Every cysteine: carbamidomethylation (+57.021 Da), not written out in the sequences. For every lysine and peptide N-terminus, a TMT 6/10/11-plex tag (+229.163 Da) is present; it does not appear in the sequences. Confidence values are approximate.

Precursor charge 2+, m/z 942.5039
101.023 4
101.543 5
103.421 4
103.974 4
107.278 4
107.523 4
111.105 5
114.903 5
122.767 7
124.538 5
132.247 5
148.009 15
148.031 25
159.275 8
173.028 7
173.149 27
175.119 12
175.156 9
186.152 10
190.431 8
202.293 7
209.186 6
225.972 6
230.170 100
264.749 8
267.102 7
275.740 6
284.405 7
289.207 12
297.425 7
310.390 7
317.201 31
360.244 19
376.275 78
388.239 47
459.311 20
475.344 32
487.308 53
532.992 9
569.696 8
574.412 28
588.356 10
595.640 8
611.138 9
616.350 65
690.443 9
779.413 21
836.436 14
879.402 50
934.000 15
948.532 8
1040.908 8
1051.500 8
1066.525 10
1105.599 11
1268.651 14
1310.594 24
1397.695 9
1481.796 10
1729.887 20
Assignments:
230.17: intact tag
289.21: a1
317.20: b1
360.24: a2
376.28: y1
388.24: b2
459.31: a3
475.34: y2
487.31: b3
574.41: y3
588.36: a4
616.35: b4
779.41: b5
836.44: b6
1066.53: b8
1105.60: y8
1268.65: y9
1310.59: b10
1397.70: y10
Possible identities:
  SAVEYGTEEDVVK (confident, 99%)
Modifications: only the fixed ones | Chemical formula: C77[13C]8H136N16[15N]2O29 | Theoretical neutral mass: 1882.9930 Da | Cleavages seen: 10 of 12 | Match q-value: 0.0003 | From protein: Neurobeachin (Nbea, Q9EPN1) | Residues: 2087-2099 | Protein's organism: Mus musculus | Order taken from the database: T7-E8, E9-D10

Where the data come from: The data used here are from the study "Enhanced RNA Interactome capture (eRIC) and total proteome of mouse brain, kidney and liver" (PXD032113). In terms of species, the sample is from Mus musculus. Organ cryosections UV-crosslinked (254 nm) or not, lysed, poly(A) RNPs captured on LNA2.T beads and RNase-eluted; SP3 digestion, TMT10plex labelling, high-pH fractionation; nano-LC C18 on Orbitrap Fusion Lumos, positive DDA. Recorded for this sample: strain: C57BL/6J; genotype: wild type. Digestion: trypsin. The instrument in this experiment was Orbitrap Fusion Lumos.